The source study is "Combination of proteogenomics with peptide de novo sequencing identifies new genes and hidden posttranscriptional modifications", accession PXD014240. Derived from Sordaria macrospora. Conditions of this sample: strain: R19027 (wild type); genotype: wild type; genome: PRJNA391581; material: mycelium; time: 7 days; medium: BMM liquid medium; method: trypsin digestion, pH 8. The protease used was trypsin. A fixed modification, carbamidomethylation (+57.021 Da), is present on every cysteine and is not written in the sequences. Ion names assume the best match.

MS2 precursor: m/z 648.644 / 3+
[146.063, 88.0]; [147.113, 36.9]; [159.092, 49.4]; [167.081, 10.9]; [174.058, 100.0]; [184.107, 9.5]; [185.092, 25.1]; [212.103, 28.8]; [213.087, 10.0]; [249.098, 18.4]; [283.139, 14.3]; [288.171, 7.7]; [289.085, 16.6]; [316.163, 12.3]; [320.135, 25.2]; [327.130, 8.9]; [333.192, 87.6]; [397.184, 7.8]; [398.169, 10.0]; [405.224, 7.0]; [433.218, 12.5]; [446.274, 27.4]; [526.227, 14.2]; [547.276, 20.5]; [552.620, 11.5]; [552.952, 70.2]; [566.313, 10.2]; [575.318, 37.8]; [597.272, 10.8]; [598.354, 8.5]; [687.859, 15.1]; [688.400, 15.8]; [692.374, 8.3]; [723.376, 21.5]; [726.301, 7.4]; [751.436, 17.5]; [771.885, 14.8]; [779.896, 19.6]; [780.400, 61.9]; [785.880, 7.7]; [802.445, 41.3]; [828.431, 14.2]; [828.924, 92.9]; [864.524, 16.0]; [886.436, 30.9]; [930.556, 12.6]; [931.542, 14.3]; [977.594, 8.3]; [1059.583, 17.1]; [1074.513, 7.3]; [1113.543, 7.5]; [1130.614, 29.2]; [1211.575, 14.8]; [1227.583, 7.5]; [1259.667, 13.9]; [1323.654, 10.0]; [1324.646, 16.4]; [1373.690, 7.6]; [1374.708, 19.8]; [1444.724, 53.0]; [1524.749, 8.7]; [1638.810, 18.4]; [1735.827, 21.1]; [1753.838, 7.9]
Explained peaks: 147.113 -> y1 | 333.192 -> y2 | 446.274 -> y3 | 575.318 -> y4 | 688.400 -> y5 | 802.445 -> y6 | 1059.583 -> y8 | 1130.614 -> y9 | 1259.667 -> y10 | 1373.690 -> y11 | 1444.724 -> y12 | 779.896 -> y13²⁺ | 828.431 -> y14²⁺ | 552.620 -> y14³⁺ | 174.058 -> b1 | 289.085 -> b2 | 316.163 -> y2-NH3 | 1638.810 -> y14-NH3 | 1753.838 -> y15-NH3 | 146.063 -> a1 | 184.107 -> int. PN-CO | 185.092 -> int. DP-CO | 212.103 -> int. PN | 213.087 -> int. DP | 283.139 -> int. PNA | 327.130 -> int. DPN | 397.184 -> int. PNAN | 398.169 -> int. DPNA | 526.227 -> int. PNANE | 159.092 -> imm W
Hits:
- (+42.01)-MDPNANEAEKNIEIWK (confident, 99%)
Mods: acetylation on the N-terminus; Chemical formula: C84H130N22O29S; Monoisotopic mass: 1942.9095 Da; Share of listed intensity explained: 56%; Bond coverage: 14 of 15; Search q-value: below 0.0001; Protein: eRF1/Pelota-like N-terminal domain-containing protein (SMACR_08845, A0A8S8ZVL2); Organism: Sordaria macrospora; Order taken from the database: E9-K10